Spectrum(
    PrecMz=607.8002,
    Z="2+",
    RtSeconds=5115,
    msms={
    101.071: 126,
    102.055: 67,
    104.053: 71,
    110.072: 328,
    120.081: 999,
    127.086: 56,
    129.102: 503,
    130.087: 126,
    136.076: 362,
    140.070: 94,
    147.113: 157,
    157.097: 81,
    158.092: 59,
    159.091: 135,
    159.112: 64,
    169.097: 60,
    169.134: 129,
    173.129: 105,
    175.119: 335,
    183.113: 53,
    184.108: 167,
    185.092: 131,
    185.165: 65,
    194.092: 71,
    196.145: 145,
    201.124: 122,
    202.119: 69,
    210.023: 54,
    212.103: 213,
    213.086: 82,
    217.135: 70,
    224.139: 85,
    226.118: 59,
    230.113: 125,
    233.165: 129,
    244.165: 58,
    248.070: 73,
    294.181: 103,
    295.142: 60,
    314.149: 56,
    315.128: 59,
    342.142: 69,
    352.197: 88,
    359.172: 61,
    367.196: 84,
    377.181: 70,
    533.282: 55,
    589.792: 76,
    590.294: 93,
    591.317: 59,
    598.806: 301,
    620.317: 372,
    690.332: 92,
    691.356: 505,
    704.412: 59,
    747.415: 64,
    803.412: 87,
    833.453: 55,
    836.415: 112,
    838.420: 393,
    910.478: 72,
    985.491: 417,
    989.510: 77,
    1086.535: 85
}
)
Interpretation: QTFFASQVMR
Confidence: firm, 99%
Elemental formula: C54H83N15O15S; Share of listed intensity explained: 48%; Cleavages seen: 7 of 9; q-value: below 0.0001; Precursor neutral mass: 1213.586 Da
Annotated peaks: a1 = 101.071 | immonium M = 104.053 | immonium F = 120.081 | y1-NH3 = 158.092 | y1 = 175.119 | a2 = 202.119 | b2-H2O = 212.103 | b2-NH3 = 213.086 | b2 = 230.113 | FF internal = 295.142 | b3-H2O = 359.172 | b3 = 377.181 | y4 = 533.282 | precursor-H2O++ = 598.806 | y5 = 620.317 | y6 = 691.356 | y7 = 838.420 | y8 = 985.491 | y9 = 1086.535

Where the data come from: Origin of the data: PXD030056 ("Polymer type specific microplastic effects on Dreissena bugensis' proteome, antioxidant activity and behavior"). Sample species: Dreissena rostriformis bugensis. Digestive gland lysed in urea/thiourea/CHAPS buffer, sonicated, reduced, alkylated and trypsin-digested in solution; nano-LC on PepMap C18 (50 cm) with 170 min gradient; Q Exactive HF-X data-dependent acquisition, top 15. Experimental condition: material: digestive gland. The peptides result from digestion with trypsin. Instrument used: Q Exactive HF-X.